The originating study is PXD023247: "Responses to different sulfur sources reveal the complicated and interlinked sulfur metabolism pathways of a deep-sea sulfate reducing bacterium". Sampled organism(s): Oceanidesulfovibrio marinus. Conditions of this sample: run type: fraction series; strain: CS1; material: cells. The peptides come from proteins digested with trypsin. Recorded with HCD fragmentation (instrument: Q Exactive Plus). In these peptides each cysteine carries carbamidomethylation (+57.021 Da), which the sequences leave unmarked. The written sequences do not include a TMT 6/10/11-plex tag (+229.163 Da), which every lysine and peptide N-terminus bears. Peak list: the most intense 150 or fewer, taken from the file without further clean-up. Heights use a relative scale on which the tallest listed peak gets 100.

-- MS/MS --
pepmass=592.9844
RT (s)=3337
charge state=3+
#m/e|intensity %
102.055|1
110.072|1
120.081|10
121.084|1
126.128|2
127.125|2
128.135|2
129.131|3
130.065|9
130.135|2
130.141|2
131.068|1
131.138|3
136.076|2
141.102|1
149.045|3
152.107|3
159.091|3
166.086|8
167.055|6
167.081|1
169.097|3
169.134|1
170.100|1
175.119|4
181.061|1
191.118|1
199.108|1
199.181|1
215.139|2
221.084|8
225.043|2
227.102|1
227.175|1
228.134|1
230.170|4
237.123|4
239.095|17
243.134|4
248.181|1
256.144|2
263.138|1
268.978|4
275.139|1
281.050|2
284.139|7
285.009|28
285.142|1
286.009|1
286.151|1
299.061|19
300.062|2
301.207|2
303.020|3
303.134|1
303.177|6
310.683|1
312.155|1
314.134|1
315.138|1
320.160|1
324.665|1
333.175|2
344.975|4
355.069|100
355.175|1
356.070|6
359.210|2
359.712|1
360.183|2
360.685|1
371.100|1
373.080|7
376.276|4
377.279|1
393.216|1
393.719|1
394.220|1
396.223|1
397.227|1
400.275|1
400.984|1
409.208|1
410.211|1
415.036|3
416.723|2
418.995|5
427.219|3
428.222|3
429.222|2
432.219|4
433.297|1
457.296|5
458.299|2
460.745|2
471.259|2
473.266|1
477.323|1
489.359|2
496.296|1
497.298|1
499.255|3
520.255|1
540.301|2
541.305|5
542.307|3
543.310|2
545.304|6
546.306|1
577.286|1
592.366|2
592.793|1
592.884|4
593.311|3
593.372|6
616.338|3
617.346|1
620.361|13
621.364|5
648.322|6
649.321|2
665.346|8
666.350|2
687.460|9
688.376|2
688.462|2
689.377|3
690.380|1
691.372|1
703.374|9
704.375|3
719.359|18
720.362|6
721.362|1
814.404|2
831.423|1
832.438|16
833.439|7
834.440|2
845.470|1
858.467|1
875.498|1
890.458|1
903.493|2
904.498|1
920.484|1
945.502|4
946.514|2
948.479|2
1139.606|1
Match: MN(+0.98)TAALLESALEGAR
Certainty: probable
Other possibilities: -
PTMs: deamidation on N2
Formula: C72[13C]4H130N19[15N]O26S
Calculated monoisotopic mass: 1775.9290 Da
Intensity explained: 22%
Cleavages seen: 10 of 14
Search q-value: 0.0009
Observed mass: 1775.931 Da
Residues the ladder does not order: M1-T3, L7-E8, G13-A14
Fragment ions:
* 719.36 = b5
* 832.44 = b6
* 703.37 = y7
* 833.44 = b6 isotope
* 720.36 = b5 isotope
* 648.32 = b4
* 545.30 = y5
* 303.18 = y3
* 175.12 = y1
* 230.17 = cleaved tag
* 432.22 = y4
* 945.50 = y9
* 616.34 = y6
* 704.38 = y7 isotope
* 131.14 = reporter ion
* 129.13 = reporter ion
* 126.13 = reporter ion
* 130.14 = reporter ion
* 127.13 = reporter ion
* 130.14 = reporter ion
* 814.40 = y8-H2O
* 128.14 = reporter ion
* 946.51 = y9 isotope
* 834.44 = b6 2nd isotope
* 649.32 = b4 isotope
* 546.31 = y5 isotope
* 102.06 = immonium E
* 617.35 = y6 isotope
* 577.29 = b3
* 721.36 = b5 2nd isotope
* 286.15 = y3-NH3